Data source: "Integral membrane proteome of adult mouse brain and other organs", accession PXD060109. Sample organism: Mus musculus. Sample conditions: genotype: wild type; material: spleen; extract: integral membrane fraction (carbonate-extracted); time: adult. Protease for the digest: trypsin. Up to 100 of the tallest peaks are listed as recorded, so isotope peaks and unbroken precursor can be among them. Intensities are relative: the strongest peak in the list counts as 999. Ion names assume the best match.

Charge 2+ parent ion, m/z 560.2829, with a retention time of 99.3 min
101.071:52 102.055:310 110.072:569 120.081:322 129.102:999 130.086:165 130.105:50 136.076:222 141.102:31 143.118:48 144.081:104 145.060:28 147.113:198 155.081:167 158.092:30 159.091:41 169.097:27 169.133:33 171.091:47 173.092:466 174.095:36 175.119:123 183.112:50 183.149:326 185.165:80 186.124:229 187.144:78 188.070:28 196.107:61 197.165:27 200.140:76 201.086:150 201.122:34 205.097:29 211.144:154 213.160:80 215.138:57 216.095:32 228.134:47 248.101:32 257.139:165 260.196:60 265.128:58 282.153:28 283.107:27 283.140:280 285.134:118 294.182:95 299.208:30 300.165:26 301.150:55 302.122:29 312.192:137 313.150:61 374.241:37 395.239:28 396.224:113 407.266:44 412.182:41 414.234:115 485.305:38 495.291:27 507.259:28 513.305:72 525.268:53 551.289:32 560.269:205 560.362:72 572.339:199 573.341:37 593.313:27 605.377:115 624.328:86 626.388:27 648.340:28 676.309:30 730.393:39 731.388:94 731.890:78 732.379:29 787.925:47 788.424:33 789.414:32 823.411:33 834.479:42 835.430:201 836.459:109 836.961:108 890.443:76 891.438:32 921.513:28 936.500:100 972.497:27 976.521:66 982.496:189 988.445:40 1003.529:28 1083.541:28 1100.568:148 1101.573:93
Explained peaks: 175.119 [y1], 605.377 [y5], 835.430 [y7], 982.496 [y8], 285.134 [b2], 158.092 [y1-NH3], 257.139 [a2], 110.072 [Imm-H], 120.081 [Imm-F]
Leading candidate: HFS[Formyl]DIFLGR - 35%
Measured neutral mass: 1118.551 Da